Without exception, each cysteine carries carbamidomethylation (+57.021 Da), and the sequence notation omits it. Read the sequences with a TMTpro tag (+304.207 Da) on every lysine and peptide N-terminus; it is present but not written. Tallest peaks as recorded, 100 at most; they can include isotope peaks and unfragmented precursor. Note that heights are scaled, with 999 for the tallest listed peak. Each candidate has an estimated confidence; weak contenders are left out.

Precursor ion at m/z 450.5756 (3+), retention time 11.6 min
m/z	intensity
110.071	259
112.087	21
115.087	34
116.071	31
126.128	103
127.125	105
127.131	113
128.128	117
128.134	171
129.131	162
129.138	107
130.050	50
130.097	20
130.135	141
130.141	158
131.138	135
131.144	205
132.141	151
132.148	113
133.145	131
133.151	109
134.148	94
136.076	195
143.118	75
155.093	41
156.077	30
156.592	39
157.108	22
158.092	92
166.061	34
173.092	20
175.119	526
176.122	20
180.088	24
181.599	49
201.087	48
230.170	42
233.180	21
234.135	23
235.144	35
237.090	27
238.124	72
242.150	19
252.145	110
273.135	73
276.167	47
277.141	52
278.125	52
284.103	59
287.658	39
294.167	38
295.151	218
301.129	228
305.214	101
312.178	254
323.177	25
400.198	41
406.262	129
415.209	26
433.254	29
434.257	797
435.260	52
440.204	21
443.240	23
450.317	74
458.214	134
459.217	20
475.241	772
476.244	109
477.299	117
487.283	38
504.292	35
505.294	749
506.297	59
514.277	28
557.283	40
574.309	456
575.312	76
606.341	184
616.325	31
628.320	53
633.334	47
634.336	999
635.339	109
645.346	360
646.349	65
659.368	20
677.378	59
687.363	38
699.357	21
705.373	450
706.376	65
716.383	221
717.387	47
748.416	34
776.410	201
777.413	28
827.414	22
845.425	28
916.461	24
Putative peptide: EAEAAVYHR - 99%
Molecular formula: C53[13C]7H93N15[15N]2O18 | Calculated mass: 1348.7060 Da | Error: -0.8 ppm | Matched intensity: 91% | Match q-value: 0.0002 | Organism: Mus musculus | Neutral mass: 1348.705 Da | Residues the ladder does not order: none
Annotated peaks: 110.071 Imm-H | 112.087 Imm-R-NH3 | 126.128 reporter | 127.125 reporter | 127.131 reporter | 128.128 reporter | 128.134 reporter | 129.131 reporter | 129.138 reporter | 130.135 reporter | 130.141 reporter | 131.138 reporter | 131.144 reporter | 132.141 reporter | 132.148 reporter | 133.145 reporter | 133.151 reporter | 134.148 reporter | 136.076 Imm-Y | 156.592 y2^2 | 157.108 y1-H2O | 158.092 y1-NH3 | 173.092 internal AE-CO | 175.119 y1 | 176.122 y1 isotope | 201.087 internal AE | 238.124 y3^2 | 242.150 internal AAV | 273.135 internal YH-CO | 287.658 y4^2 | 294.167 y2-H2O | 295.151 y2-NH3 | 301.129 internal YH | 305.214 cleaved tag | 312.178 y2 | 323.177 y5^2 | 400.198 internal VYH | 406.262 a1 | 434.257 b1 | 435.260 b1 isotope | 458.214 y3-NH3 | 459.217 y3-NH3 isotope | 475.241 y3 | 476.244 y3 isotope | 477.299 a2 | 487.283 b2-H2O | 505.294 b2 | 506.297 b2 isotope | 557.283 y4-NH3 | 574.309 y4 | 575.312 y4 isotope | 606.341 a3 | 616.325 b3-H2O | 628.320 y5-NH3 | 634.336 b3 | 635.339 b3 isotope | 645.346 y5 | 646.349 y5 isotope | 677.378 a4 | 687.363 b4-H2O | 699.357 y6-NH3 | 705.373 b4 | 706.376 b4 isotope | 716.383 y6 | 717.387 y6 isotope | 748.416 a5 | 776.410 b5 | 777.413 b5 isotope | 827.414 y7-H2O | 845.425 y7 | 916.461 y8

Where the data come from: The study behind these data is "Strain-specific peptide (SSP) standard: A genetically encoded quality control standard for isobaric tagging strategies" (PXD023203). Biological source: Mus musculus. Experimental condition: material: liver; mixed channels: liver from 8 mouse strains (129S1/SvImJ, A/J, C57BL/6J, CAST/EiJ, NOD/ShiLtJ, NZO/HlLtJ, PWK/PhJ, WSB/EiJ). enzyme=trypsin. The mass spectrometer used was Orbitrap Eclipse, with HCD as the fragmentation method.